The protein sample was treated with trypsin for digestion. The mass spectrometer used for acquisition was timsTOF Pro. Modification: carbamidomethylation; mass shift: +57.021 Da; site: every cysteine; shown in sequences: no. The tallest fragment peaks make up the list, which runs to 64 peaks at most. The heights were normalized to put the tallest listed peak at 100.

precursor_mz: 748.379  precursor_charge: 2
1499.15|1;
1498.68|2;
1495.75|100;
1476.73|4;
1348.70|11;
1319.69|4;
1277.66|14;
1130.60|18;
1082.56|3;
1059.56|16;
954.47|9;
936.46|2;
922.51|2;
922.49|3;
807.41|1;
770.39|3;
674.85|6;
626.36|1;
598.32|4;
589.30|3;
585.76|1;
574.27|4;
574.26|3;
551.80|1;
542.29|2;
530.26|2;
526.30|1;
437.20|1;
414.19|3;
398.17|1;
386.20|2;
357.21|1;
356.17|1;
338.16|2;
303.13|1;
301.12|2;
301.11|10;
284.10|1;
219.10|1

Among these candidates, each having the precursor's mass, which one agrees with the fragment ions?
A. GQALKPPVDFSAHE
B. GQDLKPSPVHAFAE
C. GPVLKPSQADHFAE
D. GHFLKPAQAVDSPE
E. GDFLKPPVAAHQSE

B: GQDLKPSPVHAFAE.

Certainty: 0.99
Assignments:
1495.75  prec
1130.60  b11
1059.56  b10
1277.66  b12
1348.70  b13
301.11  b3
954.47  y9
674.85  b13^2+
574.27  y5
598.32  y11^2+
770.39  y7
414.19  b4
589.30  int. PSPVHA
1082.56  y10
542.29  b5
386.20  a4
936.46  y9-H2O
922.51  b9
219.10  y2
357.21  int. DLK
437.20  y4
356.17  int. HAF